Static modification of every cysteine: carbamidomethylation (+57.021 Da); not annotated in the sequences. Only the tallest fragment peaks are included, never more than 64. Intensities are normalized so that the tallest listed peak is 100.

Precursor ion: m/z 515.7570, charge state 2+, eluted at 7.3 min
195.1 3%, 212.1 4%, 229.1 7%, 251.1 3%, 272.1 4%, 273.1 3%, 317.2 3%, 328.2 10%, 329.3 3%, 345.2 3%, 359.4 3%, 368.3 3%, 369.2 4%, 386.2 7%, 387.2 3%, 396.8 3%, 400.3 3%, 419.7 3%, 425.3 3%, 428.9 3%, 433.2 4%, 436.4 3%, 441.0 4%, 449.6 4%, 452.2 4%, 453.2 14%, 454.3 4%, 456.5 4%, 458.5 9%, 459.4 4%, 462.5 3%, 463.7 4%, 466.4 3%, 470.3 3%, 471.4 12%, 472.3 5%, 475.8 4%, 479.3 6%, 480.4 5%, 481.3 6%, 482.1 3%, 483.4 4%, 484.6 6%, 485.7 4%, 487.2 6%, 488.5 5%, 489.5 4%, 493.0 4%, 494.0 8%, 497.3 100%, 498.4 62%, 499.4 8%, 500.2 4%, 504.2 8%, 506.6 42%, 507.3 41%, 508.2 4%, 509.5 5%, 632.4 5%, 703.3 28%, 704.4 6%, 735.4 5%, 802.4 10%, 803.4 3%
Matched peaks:
433.2 y4
504.2 y5 +A
632.4 y6 +K
703.3 y7 +A
802.4 y8 +V
458.5 y9^2 +N
229.1 b2 +NN
328.2 b3 +V
735.4 b7
212.1 b2-NH3
506.6 p-H2O^2
704.4 y7 13C
803.4 y8 13C
Leading candidate: NNVAKAHGGY
Confidence in the match: very high, 99%
Runners-up: nothing close
Share of listed intensity explained: 26%
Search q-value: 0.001
Source protein: ATP synthase F(1) complex subunit beta, mitochondrial (ATP5F1B, P06576)
Location: 221-230
Observed mass: 1029.499 Da

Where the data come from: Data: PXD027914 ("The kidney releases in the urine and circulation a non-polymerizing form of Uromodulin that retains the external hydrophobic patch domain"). The analysed material came from Homo sapiens. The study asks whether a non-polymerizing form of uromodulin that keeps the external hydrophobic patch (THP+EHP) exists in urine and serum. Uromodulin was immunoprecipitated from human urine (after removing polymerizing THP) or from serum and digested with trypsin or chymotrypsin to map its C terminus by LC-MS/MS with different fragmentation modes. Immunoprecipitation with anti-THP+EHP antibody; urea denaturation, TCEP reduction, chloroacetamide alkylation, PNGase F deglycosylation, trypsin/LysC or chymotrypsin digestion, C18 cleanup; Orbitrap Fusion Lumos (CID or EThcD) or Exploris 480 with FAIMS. Sample details: method: Orbitrap Fusion Lumos, chymotrypsin digest, CID. The peptides result from digestion with chymotrypsin. Fragmentation type: CID. Fragment masses are of low resolution, good to about 0.5 m/z.